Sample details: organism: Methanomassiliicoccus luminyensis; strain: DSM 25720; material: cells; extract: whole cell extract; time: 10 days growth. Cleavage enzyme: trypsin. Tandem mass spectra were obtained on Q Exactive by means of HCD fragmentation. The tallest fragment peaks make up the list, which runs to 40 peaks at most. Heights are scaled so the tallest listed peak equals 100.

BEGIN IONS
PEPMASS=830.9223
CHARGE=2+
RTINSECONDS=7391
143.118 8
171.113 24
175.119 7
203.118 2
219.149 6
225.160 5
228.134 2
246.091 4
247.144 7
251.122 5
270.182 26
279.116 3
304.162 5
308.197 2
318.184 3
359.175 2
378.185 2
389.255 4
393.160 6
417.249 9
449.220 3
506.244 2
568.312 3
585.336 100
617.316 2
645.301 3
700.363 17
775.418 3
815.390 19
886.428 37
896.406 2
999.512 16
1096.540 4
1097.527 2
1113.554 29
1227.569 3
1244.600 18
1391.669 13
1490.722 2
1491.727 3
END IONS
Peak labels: a2 (143.118); b2 (171.113); y1 (175.119); internal VF-CO (219.149); internal NL (228.134); internal MN (246.091); internal VF (247.144); internal FM-CO (251.122); b3 (270.182); internal FM (279.116); y2 (304.162); internal MNL (359.175); internal VFM (378.185); a4 (389.255); internal FMN (393.160); b4 (417.249); internal FMNL (506.244); y5-NH3 (568.312); y5 (585.336); b6-NH3 (645.301); y6 (700.363); b7 (775.418); y7 (815.390); y8 (886.428); y9 (999.512); y10 (1113.554); b12-NH3 (1227.569); b12 (1244.600); y12 (1391.669); y13 (1490.722); y13 iso1 (1491.727)
Peptide candidates:
1. AVVFMNLADDPAIER [0.99]
Formula: C73H117N19O23S
Calculated mass: 1659.8290 Da
Mass error: +0.6 ppm
Order not fixed by the main ion series: A1-V2, P11-A12